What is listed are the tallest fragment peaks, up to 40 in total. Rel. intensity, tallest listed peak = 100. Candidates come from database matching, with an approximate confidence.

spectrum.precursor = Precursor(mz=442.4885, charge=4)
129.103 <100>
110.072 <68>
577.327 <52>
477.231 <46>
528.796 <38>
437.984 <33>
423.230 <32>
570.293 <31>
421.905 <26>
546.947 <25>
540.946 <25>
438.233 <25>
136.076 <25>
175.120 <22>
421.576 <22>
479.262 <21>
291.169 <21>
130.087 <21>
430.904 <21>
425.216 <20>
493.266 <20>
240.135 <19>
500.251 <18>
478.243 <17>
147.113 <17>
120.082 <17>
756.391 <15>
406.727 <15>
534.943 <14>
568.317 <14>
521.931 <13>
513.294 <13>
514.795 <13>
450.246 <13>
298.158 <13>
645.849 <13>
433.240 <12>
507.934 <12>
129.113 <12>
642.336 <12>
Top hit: EVRDTSLRVPHGESGK
Conf.: very strong
Alternatives: none
Modified residues: none
Calculated mass: 1765.9071 Da
Mass error: +10.0 ppm
Bond coverage: 8 of 15
Stretches of unproven order: E1-D4, T5-R8, G12-E13
Peak labels:
immonium H	110.072
y1-H2O	129.103
immonium R	129.113
y1-NH3	130.087
y1	147.113
y3	291.169
y12³⁺	423.230
b11³⁺	430.904
precursor-H2O⁴⁺	437.984
precursor-NH3⁴⁺	438.233
y5	477.231
b8²⁺	479.262
b4	500.251
b14³⁺	521.931
b9²⁺	528.796
b15³⁺	540.946
b10-H2O²⁺	568.317
b10²⁺	577.327
b11²⁺	645.849

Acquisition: organism=Desulfofundulus sp. TPOSR. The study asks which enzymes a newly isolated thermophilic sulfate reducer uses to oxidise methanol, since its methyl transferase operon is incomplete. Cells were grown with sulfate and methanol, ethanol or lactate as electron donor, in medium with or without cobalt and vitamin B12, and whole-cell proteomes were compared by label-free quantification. The sample: strain: TPOSR (DSM 110707); genome: GCF_011393055.1; material: cells; treatment: lactate (20 mM) as electron donor; time: mid-exponential phase. Protein cleavage by trypsin. The measurements used Orbitrap Exploris 480 as the mass spectrometer and HCD for fragmentation.